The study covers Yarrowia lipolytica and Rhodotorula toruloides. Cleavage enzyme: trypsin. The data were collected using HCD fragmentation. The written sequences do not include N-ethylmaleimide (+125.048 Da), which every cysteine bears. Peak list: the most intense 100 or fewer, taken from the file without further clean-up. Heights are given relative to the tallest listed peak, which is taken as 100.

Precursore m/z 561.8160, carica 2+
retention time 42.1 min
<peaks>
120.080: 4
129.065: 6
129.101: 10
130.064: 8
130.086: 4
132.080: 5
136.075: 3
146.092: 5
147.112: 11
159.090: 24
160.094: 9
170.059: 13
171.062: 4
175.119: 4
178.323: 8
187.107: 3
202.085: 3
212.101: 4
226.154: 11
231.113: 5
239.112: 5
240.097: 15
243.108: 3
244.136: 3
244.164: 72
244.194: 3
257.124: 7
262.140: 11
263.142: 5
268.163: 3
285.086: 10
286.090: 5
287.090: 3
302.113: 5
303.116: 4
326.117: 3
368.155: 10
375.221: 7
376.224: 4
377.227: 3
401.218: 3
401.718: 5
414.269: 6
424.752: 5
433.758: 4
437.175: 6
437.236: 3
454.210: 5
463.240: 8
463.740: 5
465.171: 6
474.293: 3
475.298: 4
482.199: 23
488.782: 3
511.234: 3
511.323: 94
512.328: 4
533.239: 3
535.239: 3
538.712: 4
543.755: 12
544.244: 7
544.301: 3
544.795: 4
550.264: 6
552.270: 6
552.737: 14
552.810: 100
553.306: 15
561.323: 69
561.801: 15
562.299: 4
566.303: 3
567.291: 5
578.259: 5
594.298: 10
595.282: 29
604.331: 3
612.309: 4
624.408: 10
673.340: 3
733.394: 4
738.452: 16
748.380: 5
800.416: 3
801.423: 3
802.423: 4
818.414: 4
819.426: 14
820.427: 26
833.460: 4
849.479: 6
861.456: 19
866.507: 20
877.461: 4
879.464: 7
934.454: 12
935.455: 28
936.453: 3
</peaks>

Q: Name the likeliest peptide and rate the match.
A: {"QQQNIPGLPK": "near certain"}

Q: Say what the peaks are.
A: y1-H2O at 129.10; y1-NH3 at 130.09; y1 at 147.11; y2-H2O at 226.15; b2-H2O at 239.11; b2-NH3 at 240.10; internal QN at 243.11; y2 at 244.16; b2 at 257.12; internal IPG at 268.16; b3-NH3 at 368.16; y4 at 414.27; y8++ at 433.76; b4-NH3 at 482.20; y5 at 511.32; y5 13C at 512.33; precursor-H2O++ at 552.81; precursor-H2O++ 13C at 553.31; b5-H2O at 594.30; b5-NH3 at 595.28; b5 at 612.31; y6 at 624.41; y7 at 738.45; b7-H2O at 748.38; y8-NH3 at 849.48; b8-H2O at 861.46; y8 at 866.51; b8 at 879.46

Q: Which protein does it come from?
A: Stress response protein NST1 (Rt10032_c15g5567, A0A511KMF3, Rhodotorula toruloides), residues 1086 to 1095; it is shared, with other genes numbering 2.